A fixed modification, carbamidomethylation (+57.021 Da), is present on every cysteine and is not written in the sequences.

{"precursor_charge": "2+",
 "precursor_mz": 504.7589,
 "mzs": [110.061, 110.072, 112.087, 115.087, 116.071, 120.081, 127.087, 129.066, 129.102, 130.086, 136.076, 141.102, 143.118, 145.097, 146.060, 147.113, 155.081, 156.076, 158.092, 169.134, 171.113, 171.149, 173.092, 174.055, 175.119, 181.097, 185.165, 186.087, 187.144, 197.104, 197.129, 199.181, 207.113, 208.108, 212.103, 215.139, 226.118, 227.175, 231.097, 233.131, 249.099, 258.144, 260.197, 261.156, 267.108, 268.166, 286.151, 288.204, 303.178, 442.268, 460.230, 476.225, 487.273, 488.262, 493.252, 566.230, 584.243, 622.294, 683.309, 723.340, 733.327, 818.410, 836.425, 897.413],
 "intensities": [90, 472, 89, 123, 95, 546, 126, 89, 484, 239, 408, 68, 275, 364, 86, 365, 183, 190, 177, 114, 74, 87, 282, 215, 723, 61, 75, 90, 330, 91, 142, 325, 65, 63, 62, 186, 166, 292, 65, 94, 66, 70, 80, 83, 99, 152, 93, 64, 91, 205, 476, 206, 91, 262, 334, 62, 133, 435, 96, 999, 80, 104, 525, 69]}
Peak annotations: y1 +R 175.119 | y2 +Q 303.178 | y3 +W(kyn) 493.252 | y4 +E 622.294 | y5 +T 723.340 | y6 +L 836.425 | b2 +AT 173.092 | y1-17 158.092 | y2-17 286.151 | y3-17 476.225 | y6-18 818.410 | y7-18^2 460.230 | b2-18 155.081 | b3-18 268.166 | a2 145.097 | Imm-R-17 112.087
Leading candidate: ATLTEW(kyn)QR, 90%
Modifications: oxidation to kynurenine on W6 | Chemical formula: C43H69N13O15 | Explained intensity: 40% | Backbone bonds with an ion: 6 of 7 | Precursor neutral mass: 1007.503 Da

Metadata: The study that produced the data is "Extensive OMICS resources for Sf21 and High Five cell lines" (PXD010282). The study covers Spodoptera frugiperda and Trichoplusia ni. The sample: strain: Sf21; material: cells; extract: tryptic peptides, high pH reversed-phase prefractionated; method: MaxQuant Andromeda peak list, HCD FTMS. The digestion used trypsin. These are deconvoluted peaks, so an ion of higher charge, the precursor included, can appear at its 1+ m/z.